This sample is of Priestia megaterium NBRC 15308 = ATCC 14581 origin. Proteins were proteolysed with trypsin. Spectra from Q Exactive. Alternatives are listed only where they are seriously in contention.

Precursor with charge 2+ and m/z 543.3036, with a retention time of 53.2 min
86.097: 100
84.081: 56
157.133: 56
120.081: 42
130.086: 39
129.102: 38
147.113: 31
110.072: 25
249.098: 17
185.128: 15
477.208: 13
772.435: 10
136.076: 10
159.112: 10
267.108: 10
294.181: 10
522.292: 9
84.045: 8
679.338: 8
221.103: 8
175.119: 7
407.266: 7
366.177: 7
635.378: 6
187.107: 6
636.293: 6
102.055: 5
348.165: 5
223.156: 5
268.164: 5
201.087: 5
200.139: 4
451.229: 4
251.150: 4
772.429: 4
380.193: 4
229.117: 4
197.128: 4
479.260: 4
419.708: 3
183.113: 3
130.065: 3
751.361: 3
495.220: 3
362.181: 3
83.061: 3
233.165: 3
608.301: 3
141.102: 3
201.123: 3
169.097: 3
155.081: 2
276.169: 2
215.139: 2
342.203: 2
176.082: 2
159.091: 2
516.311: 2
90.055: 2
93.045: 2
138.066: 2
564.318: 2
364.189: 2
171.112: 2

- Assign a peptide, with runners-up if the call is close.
  - ALEHIDLFK (near certain, 99%)

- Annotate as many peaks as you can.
  86.097 (imm(L/I)); 84.081 (imm(K-NH3)); 157.133 (a2); 120.081 (imm(F)); 130.086 (y1-NH3); 129.102 (y1-H2O); 147.113 (y1); 110.072 (imm(H)); 249.098 (internal-EH-H2O); 185.128 (b2); 772.435 (y6); 267.108 (internal-EH); 294.181 (y2); 522.292 (y4); 84.045 (imm(E-H2O)); 679.338 (b6); 407.266 (y3); 366.177 (internal-HID); 635.378 (y5); 102.055 (imm(E)); 223.156 (internal-HI-CO); 451.229 (b4); 251.150 (internal-HI); 380.193 (internal-LEH); 229.117 (internal-ID); 479.260 (internal-HIDL); 495.220 (internal-EHID); 362.181 (internal-LEH-H2O); 201.123 (internal-ID-CO); 276.169 (y2-H2O); 342.203 (internal-IDL); 564.318 (b5)

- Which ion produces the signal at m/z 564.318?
  It is b5 at m/z 564.318: the first 5 residues (ALEHI), charge 1+.

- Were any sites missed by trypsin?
  None present.